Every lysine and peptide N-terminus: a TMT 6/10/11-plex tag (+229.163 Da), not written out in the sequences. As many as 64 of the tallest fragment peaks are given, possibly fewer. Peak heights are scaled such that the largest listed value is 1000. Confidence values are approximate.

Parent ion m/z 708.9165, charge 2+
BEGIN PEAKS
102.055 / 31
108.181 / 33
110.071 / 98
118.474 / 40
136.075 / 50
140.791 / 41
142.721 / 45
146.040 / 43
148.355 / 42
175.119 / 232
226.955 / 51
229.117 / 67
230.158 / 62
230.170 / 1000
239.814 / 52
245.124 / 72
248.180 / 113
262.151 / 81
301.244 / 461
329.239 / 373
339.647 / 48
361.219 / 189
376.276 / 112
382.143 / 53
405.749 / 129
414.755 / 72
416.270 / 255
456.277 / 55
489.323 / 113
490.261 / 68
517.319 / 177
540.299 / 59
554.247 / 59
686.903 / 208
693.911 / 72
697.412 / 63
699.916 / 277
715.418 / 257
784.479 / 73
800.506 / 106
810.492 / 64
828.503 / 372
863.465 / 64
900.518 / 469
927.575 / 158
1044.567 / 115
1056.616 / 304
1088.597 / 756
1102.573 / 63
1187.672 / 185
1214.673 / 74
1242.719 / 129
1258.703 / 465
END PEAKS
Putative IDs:
  VSTPTLVEVSR (confident, 99%)
PTMs: only the fixed ones | Molecular formula: C59[13C]4H110N15[15N]O20 | Theoretical neutral mass: 1415.8187 Da | Matched intensity: 71% | Cleavages seen: 9 of 10 | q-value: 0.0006 | Specificity: one end was not made by the enzyme | Order not shown by the fragments: P4-T5
Explained peaks: {"175.119": "y1+", "262.151": "y2+", "361.219": "y3+", "490.261": "y4+", "900.518": "y8+", "1088.597": "y10+", "329.239": "b1+", "416.270": "b2+", "517.319": "b3+", "715.418": "b5+", "828.503": "b6+", "927.575": "b7+", "1056.616": "b8+", "1242.719": "b10+", "245.124": "y2-NH3+", "697.412": "b5-H2O+", "810.492": "b6-H2O+", "301.244": "a1+", "489.323": "a3+", "800.506": "a6+", "699.916": "p-H2O++", "229.117": "internal VE", "540.299": "internal PTLVE", "102.055": "imm E", "230.170": "cleaved tag"}

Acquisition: The sample material stems from Canis lupus familiaris. The enzyme used for digestion was trypsin. Run on Orbitrap Fusion Lumos.